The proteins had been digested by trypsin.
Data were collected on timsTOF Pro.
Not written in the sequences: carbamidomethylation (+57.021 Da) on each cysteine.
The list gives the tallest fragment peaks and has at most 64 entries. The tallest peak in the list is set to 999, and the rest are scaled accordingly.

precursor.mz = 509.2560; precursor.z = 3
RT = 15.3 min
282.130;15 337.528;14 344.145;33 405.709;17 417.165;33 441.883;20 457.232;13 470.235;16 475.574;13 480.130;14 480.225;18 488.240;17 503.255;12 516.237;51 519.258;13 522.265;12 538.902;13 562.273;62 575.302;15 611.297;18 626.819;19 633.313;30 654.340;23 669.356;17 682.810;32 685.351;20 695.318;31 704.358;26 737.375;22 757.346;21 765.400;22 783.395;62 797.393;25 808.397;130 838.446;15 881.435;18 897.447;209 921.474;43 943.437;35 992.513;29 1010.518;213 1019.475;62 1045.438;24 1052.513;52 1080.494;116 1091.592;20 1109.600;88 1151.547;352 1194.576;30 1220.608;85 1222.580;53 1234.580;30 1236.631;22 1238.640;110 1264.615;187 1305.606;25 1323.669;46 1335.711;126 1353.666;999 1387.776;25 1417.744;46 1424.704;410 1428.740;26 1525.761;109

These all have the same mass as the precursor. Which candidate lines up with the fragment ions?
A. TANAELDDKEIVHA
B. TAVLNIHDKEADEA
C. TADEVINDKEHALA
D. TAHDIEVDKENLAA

C. The b and y ion matches total 2 for A, 3 for B, 9 for C and 2 for D.

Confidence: 0.99
Fragment matches:
y7: 783.395
y8: 897.447
y9: 1010.518
y10: 1109.600
y11: 1238.640
y12: 1353.666
y13: 1424.704
y13+++: 475.574
b4: 417.165
b5: 516.237
y5-H2O: 522.265
y7-H2O: 765.400
y9-H2O: 992.513
y10-H2O: 1091.592
y11-H2O: 1220.608
b6-H2O: 611.297
b11-H2O: 1234.580
b12-H2O: 1305.606
a5: 488.240
precursor-H2O+++: 503.255
precursor: 1525.761
DEV internal: 344.145
DEVI internal: 457.232